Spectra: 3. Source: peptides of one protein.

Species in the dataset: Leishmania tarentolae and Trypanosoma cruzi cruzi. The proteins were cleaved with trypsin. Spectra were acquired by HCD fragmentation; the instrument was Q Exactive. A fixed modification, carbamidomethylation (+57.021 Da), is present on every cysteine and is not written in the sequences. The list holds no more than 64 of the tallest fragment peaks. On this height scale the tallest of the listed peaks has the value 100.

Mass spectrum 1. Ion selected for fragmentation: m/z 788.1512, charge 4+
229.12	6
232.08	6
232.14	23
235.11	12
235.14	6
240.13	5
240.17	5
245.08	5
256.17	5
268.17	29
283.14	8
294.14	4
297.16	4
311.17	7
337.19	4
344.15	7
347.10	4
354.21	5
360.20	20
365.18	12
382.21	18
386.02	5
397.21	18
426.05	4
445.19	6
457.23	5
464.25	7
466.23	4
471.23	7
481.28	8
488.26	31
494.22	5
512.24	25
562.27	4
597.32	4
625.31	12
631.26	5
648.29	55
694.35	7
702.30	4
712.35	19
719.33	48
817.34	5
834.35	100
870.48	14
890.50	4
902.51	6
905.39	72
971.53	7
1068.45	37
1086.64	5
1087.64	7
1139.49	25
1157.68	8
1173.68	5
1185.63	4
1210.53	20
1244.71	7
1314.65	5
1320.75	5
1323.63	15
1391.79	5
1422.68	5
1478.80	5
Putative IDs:
1) VNPAVEDLSPAQQHKLVLAAYADACQQGR (prob. 0.99)
Peak labels: 834.35 y7+ | 905.39 y8+ | 648.29 y5+ | 719.33 y6+ | 1068.45 y9+ | 488.26 y4+ | 268.17 internal PAV | 512.24 internal PAVED | 1139.49 y10+ | 232.14 y2+ | 1210.53 y11+ | 360.20 y3+ | 382.21 b4+ | 397.21 internal PAVE | 365.18 b4-NH3+ | 235.11 internal AY | 481.28 b5+ | 283.14 internal NPA | 464.25 b5-NH3+ | 471.23 y4-NH3+ | 344.15 internal VED | 311.17 b3+ | 445.19 internal EDLS | 232.08 internal AC | 229.12 internal VE | 256.17 internal LAA | 457.23 internal VEDL | 245.08 internal ED | 354.21 a4+ | 631.26 y5-NH3+ | 1422.68 y13+ | 294.14 b3-NH3+ | 297.16 internal PAQ | 562.27 internal PAQQH | 347.10 internal DAC | 702.30 y6-NH3+

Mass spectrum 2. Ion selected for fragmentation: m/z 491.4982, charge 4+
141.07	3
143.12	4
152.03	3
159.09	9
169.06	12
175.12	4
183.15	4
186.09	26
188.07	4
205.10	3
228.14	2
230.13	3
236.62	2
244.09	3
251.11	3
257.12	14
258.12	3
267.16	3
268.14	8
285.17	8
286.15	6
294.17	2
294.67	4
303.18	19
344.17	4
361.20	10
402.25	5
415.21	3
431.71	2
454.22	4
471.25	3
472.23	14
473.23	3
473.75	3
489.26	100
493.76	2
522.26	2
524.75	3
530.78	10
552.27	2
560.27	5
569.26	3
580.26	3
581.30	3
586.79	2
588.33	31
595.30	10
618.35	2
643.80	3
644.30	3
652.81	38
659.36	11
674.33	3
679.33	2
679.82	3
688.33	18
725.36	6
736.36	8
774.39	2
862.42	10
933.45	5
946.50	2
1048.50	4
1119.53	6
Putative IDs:
1) GQAWHRPINEDAVQRW (prob. 0.99)
Peak labels: 489.26 y3+ | 652.81 b11++ | 588.33 y4+ | 186.09 b2+ | 688.33 b12++ | 257.12 b3+ | 472.23 y3-NH3+ | 169.06 b2-NH3+ | 659.36 y5+ | 530.78 b9++ | 595.30 b10++ | 361.20 y2+ | 159.09 W immonium | 285.17 internal QR | 736.36 b6+ | 294.67 y4++ | 344.17 y2-NH3+ | 644.30 b11-NH3++ | 569.26 internal PINED | 580.26 b5+ | 471.25 y3-H2O+ | 230.13 internal AW-CO | 205.10 y1+ | 258.12 internal AW | 473.75 b8++ | 643.80 b11-H2O++ | 679.82 b12-NH3++ | 244.09 internal NE | 552.27 a5+ | 946.50 b8+ | 228.14 internal IN | 679.33 b12-H2O++ | 236.62 y3-NH3++ | 774.39 y6+ | 522.26 b9-NH3++ | 294.17 internal HR | 586.79 b10-NH3++

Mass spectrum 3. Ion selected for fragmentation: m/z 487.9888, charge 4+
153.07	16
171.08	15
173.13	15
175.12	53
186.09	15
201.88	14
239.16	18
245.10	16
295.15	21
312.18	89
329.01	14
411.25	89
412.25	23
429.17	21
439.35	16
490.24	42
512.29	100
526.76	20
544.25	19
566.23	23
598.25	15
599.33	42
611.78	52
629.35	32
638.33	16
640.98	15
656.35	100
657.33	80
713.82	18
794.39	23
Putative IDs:
1) RDQGSLHGGAAGDAGSTVHR (prob. 0.99)
Peak labels: 656.35 y6+ | 512.29 y4+ | 312.18 y2+ | 411.25 y3+ | 657.33 b6+ | 175.12 y1+ | 611.78 b13++ | 490.24 b10++ | 599.33 y5+ | 794.39 b7+ | 295.15 y2-NH3+ | 544.25 b5+ | 638.33 y6-H2O+ | 186.09 internal QG

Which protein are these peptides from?
Uncharacterized protein (LtaPh_2206691, A0A640KGV0, Leishmania tarentolae).

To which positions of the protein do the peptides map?
VNPAVEDLSPAQQHKLVLAAYADACQQGR (75-103), RDQGSLHGGAAGDAGSTVHR (151-170), GQAWHRPINEDAVQRW (287-302).

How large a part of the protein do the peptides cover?
They account for 65 of the protein's 302 residues (22%).